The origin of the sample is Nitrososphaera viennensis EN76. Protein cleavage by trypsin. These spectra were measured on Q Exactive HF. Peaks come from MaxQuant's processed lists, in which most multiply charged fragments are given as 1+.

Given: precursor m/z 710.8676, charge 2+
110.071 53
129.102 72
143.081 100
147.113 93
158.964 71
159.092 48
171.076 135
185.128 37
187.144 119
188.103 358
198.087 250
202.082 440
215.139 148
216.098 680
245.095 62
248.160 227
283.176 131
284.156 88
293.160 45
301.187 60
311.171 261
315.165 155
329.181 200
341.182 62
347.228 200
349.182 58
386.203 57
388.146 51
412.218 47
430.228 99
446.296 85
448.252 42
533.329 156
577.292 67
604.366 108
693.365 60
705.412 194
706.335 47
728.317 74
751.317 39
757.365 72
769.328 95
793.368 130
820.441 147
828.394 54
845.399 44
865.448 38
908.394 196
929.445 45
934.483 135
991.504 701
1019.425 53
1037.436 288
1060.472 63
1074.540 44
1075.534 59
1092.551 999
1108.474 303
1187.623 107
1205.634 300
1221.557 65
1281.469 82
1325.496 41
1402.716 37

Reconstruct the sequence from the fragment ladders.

The neutral mass calculated from the precursor m/z 710.8676 and charge 2+ is 1419.721 Da.

y series, read from the C-terminus, starting from water plus a proton (19.018):
y1 147.113: +128.095 = K
y2 248.160: +101.047 = T
y3 347.228: +99.068 = V
y4 446.296: +99.068 = V
y5 533.329: +87.033 = S
y6 604.366: +71.037 = A
y7 705.412: +101.046 = T
y8 820.441: +115.029 = D
y9 934.483: +114.042 = N
y10 991.504: +57.021 = G
y11 1092.551: +101.047 = T
y12 1205.634: +113.083 = L/I
From the final y ion to the full peptide (MH+): 215.09 = a gap consistent with N + T, or Q + S

b series read N-terminus first; origin at a proton (1.007):
b2 216.098: +215.091 = a gap consistent with N + T, or Q + S
b3 329.181: +113.083 = L/I
b4 430.228: +101.047 = T

From these steps alone: <215.091>LTGNDTASVVTK. L = Leu or Ile.

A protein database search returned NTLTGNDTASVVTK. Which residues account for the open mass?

The gap of 215.091 is NT, calculated 215.091.
Peptide mass: 1419.721 Da (calculated).

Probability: 99%
Peak labels:
147.113 y1+
248.160 y2+
347.228 y3+
446.296 y4+
533.329 y5+
604.366 y6+
705.412 y7+
820.441 y8+
934.483 y9+
991.504 y10+
1092.551 y11+
1205.634 y12+
216.098 b2+
329.181 b3+
430.228 b4+
129.102 y1-H2O+
1074.540 y11-H2O+
1075.534 y11-NH3+
1187.623 y12-H2O+
198.087 b2-H2O+
311.171 b3-H2O+
412.218 b4-H2O+
188.103 a2+
301.187 a3+
187.144 internal TL-CO
215.139 internal TL
386.203 internal LTGN
388.146 internal TGND